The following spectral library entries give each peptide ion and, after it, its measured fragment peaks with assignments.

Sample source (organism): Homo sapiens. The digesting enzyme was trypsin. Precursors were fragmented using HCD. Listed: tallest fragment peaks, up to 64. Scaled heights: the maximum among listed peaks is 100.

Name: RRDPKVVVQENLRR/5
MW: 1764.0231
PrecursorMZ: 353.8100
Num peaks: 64
110.072 3
112.087 8 imm(R-NH3)
115.087 6
120.081 7
129.103 42
136.098 5
147.113 3
148.595 5 b2-NH3++
149.106 3
157.109 27 b2++
171.149 13 internal VV-CO
174.136 4
175.119 29 y1
178.630 74
183.150 5
185.105 4
199.145 5 internal VV
214.622 100 b3++
219.149 6
226.155 19 internal PK
228.135 4 internal VQ
242.158 6
245.486 7
254.161 6
255.193 7
256.166 3
271.190 4
271.663 5
275.181 19
279.677 9 y4++
280.206 4
297.227 4
307.213 9
308.203 11
310.214 3
313.209 4 b2
314.192 5 y2-NH3
325.226 7 internal PKV
327.197 13 b5++
344.199 7 y5++
362.732 15
367.725 9 b6-H2O++
376.731 7 b6++
390.710 8
396.296 6
399.223 8 y6-H2O++
399.716 28 y6-NH3++
408.228 26 y6++
411.210 11 b3-NH3
412.268 9
426.263 5 b7++
427.279 5 y3-NH3
428.235 6 b3
440.246 6
457.762 28 y7++
459.327 5
507.297 25 y8++
541.322 6 y4-NH3
556.831 30 y9++
620.879 11 y10++
642.329 3
670.365 6 y5-NH3
798.421 4 y6-NH3
897.488 4 y7-NH3
Est. probability: 0.90